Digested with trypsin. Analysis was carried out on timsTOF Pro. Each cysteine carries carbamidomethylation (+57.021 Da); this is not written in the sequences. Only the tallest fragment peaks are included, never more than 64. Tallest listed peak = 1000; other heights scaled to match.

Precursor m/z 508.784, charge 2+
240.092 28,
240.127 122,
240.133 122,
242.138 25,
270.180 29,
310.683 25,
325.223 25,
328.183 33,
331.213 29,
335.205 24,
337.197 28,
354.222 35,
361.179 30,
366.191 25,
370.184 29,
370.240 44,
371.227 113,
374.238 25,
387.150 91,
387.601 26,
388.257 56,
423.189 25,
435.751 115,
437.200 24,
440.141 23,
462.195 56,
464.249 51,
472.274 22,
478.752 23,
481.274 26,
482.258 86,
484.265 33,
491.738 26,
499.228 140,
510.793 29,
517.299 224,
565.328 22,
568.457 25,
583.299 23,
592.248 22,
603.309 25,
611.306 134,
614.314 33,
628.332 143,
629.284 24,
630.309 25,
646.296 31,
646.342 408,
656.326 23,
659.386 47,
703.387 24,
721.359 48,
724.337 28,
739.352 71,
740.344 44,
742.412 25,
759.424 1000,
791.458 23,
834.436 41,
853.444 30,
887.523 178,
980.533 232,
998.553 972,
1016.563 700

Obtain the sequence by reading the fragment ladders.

At charge 2+, a precursor m/z of 508.784 gives a neutral mass of 1015.553 Da.

From a start of water plus a proton (19.018), the y ions read from the C-terminal end:
y(n) 388.257: +369.239 = an unassigned stretch
y(n) 517.299: +129.042 = E
y(n) 646.342: +129.043 = E
y(n) 759.424: +113.082 = L/I
y(n) 887.523: +128.099 = K
Delta mass, final y ion to intact peptide (MH+): 129.04 = E

Reading, N- to C-terminus: EKLEE[369.239 Da] (unresolved stretches are given as masses). L stands for leucine or isoleucine, which have the same mass.

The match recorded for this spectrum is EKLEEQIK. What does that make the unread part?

369.239 = QIK (calculated 369.238)
Its calculated mass is 1015.555 Da, and the precursor gives 1015.553.

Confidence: very strong
Interpreted peaks: 388.257 y3, 517.299 y4, 646.342 y5, 759.424 y6, 887.523 y7, 371.227 b3, 628.332 y5-H2O, 435.751 y7-NH3++, 240.133 b2-H2O, 482.258 b4-H2O, 611.306 b5-H2O, 740.344 b6-NH3, 370.184 b6-H2O++, 1016.563 prec, 387.150 EEQ internal